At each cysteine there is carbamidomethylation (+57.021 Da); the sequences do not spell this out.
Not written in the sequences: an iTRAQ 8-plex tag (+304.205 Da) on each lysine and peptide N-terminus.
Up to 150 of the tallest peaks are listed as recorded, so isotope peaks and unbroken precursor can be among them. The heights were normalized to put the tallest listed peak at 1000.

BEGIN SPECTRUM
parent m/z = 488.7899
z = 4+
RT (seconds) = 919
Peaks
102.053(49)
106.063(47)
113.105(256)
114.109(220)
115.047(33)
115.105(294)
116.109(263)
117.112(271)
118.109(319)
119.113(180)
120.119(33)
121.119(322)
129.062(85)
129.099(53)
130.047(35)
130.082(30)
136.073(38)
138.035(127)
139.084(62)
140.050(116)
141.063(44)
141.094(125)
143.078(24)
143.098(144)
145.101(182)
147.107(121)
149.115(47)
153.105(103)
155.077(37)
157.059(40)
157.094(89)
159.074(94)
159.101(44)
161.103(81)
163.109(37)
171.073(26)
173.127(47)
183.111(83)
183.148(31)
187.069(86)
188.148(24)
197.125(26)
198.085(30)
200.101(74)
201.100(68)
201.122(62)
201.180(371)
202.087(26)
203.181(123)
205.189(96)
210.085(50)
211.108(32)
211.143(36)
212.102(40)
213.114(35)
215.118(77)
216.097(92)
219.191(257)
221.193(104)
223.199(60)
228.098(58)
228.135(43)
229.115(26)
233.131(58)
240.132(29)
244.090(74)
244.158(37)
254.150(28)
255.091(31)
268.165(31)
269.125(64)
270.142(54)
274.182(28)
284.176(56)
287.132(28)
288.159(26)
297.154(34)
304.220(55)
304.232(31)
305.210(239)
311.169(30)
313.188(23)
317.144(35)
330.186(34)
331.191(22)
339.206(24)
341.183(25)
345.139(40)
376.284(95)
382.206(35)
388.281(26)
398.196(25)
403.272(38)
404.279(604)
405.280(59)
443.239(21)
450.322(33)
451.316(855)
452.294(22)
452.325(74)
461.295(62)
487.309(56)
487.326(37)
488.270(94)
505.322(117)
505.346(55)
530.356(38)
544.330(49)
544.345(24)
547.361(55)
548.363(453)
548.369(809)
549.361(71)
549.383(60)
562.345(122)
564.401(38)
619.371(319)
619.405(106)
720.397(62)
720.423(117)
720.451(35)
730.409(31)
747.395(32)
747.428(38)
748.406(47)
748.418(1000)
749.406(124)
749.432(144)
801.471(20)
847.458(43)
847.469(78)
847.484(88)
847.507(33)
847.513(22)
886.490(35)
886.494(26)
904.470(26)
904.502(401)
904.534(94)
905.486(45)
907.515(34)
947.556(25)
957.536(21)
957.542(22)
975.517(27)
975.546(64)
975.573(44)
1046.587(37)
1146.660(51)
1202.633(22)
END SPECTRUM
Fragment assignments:
* 451.316 = y1 +K
* 548.369 = y2 +P
* 619.405 = y3 +A
* 404.279 = b1 +V
* 505.322 = b2 +T
* 562.345 = b3 +G
* 619.371 = b4 +G
* 748.418 = b5 +E
* 847.484 = b6 +V
* 904.502 = b7 +G
* 975.546 = b8 +A
* 1046.587 = b9 +A
* 530.356 = y2-H2O
* 544.330 = b3-H2O
* 730.409 = b5-H2O
* 886.490 = b7-H2O
* 957.536 = b8-H2O
* 1202.633 = b11-H2O
* 376.284 = a1
* 173.127 = int SL-CO
* 183.111 = int SL-H2O
* 187.069 = int GE
* 198.085 = int TGG-H2O
* 200.101 = int GAA
* 201.122 = int SL
* 211.108 = int EV-H2O
* 216.097 = int TGG
* 228.135 = int VGA
* 229.115 = int EV
* 244.090 = int GGE
* 287.132 = int GAAS
* 317.144 = int AASS
* 345.139 = int TGGE
* 305.210 = cleaved tag
* 113.105 = tag reporter
* 114.109 = tag reporter
* 115.105 = tag reporter
* 116.109 = tag reporter
* 117.112 = tag reporter
* 118.109 = tag reporter
* 119.113 = tag reporter
* 120.119 = tag reporter
* 121.119 = tag reporter
* 405.280 = b1 isotope
Likeliest peptide: VTGGEVGAASSLAPK
Chance of being right: 99%
Modified residues: only the fixed ones | Chemical formula: C71[13C]14H146N22[15N]2O27 | Calculated monoisotopic mass: 1951.1200 Da | Matched intensity: 55% | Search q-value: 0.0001 | Neutral mass: 1951.130 Da | Stretches of unproven order: S10-L12

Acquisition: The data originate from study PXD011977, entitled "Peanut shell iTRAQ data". Organism(s): Arachis hypogaea. Sample conditions: run type: fraction series; material: shell; extract: high-pH reversed-phase peptide fraction; itraq channels: mixed treatment conditions. The proteins underwent trypsin digestion. Data were collected on TripleTOF 5600.